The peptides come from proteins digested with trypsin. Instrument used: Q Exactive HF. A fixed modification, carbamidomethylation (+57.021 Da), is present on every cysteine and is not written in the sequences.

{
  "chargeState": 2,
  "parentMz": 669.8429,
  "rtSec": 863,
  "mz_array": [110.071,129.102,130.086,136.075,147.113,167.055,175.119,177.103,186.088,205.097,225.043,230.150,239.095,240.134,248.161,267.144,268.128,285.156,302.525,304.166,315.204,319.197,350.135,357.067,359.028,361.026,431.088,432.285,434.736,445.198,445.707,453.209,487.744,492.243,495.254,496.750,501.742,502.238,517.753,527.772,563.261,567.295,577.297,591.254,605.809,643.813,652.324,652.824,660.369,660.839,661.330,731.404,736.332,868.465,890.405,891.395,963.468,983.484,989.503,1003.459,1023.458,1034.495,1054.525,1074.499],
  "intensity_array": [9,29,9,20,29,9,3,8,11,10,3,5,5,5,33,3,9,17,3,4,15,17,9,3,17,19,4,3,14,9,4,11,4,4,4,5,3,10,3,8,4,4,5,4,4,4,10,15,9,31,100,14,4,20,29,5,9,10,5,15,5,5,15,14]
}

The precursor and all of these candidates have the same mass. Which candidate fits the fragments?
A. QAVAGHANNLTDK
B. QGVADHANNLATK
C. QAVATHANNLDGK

B = QGVADHANNLATK.

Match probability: 0.99
Identified fragments:
* 147.113 = y_1 +K
* 248.161 = y_2 +T
* 319.197 = y_3 +A
* 432.285 = y_4 +L
* 660.369 = y_6 +NN
* 731.404 = y_7 +A
* 868.465 = y_8 +H
* 434.736 = y_8^2
* 983.484 = y_9 +D
* 492.243 = y_9^2
* 1054.525 = y_10 +A
* 527.772 = y_10^2
* 577.297 = y_11^2 +V
* 605.809 = y_12^2 +G
* 186.088 = b_2 +QG
* 285.156 = b_3 +V
* 129.102 = y_1-H2O
* 130.086 = y_1-NH3
* 230.150 = y_2-H2O
* 267.144 = b_3-H2O
* 268.128 = b_3-NH3
* 453.209 = b_5-H2O
* 591.254 = b_6-NH3
* 445.198 = b_9-H2O^2
* 1003.459 = b_10-NH3
* 501.742 = b_10-H2O^2
* 502.238 = b_10-NH3^2
* 1074.499 = b_11-NH3
* 660.839 = parent-H2O^2
* 661.330 = parent-NH3^2
* 110.071 = imm(H)